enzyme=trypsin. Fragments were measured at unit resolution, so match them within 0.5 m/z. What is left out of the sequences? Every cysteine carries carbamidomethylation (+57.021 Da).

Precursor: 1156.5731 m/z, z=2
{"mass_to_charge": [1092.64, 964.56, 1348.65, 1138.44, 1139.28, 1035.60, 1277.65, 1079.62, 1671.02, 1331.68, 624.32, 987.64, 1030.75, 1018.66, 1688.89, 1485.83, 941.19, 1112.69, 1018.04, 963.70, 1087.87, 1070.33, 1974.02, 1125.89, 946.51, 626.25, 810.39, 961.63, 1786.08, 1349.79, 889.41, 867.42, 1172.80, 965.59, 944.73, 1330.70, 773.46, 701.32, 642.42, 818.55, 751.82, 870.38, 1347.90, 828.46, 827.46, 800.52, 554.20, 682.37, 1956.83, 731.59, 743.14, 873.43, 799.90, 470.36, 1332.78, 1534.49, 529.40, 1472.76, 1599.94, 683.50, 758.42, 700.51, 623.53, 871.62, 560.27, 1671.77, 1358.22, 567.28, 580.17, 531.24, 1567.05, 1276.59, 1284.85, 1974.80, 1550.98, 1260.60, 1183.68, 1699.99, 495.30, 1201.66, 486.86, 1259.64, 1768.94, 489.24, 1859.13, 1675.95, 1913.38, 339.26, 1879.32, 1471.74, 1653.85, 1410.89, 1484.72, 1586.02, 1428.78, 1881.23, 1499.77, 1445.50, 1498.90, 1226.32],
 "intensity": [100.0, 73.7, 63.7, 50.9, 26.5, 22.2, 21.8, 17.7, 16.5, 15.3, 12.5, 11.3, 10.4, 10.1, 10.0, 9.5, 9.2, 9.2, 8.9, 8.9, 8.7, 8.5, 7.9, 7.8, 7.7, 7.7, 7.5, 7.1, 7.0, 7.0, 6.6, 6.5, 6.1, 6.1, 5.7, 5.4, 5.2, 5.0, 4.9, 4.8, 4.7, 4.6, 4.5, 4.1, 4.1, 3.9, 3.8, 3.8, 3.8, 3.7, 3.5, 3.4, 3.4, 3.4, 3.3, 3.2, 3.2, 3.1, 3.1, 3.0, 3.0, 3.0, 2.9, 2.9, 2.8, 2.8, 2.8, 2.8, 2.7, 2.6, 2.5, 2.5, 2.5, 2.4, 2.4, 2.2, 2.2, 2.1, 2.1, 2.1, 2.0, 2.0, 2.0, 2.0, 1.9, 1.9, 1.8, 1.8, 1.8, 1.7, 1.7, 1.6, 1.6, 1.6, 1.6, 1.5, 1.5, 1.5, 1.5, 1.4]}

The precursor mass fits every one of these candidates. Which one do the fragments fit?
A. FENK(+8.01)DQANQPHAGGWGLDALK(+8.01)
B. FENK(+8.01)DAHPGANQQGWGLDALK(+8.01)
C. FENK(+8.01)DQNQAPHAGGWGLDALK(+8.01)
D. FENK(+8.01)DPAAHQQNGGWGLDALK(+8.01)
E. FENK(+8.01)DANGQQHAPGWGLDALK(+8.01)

Select E (FENK(+8.01)DANGQQHAPGWGLDALK(+8.01)). b and y ion matches: 19 for A, 22 for B, 19 for C, 18 for D and 29 for E.

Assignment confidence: firm, 99%
Peak assignments: 339.26 y3 | 567.28 y5 | 624.32 b5-18 | 642.42 b5 | 800.52 y15^2 | 810.39 b7-17 | 827.46 b7 | 867.42 b8-17 | 946.51 y9-18 | 961.63 y18^2 | 964.56 y9 | 965.59 y9 13C | 987.64 b18^2 | 1018.66 y19^2 or y10-17 | 1035.60 y10 | 1079.62 b20^2 | 1172.80 y11 | 1259.64 b11-18 | 1260.60 b11-17 | 1277.65 b11 | 1330.70 b12-18 | 1331.68 b12-17 | 1332.78 b12-17 13C | 1348.65 b12 | 1349.79 b12 13C | 1484.72 b14-18 | 1485.83 y14 | 1599.94 y15 | 1653.85 y16-17 | 1671.02 y16 | 1688.89 b15 | 1768.94 y17-17 | 1974.02 b18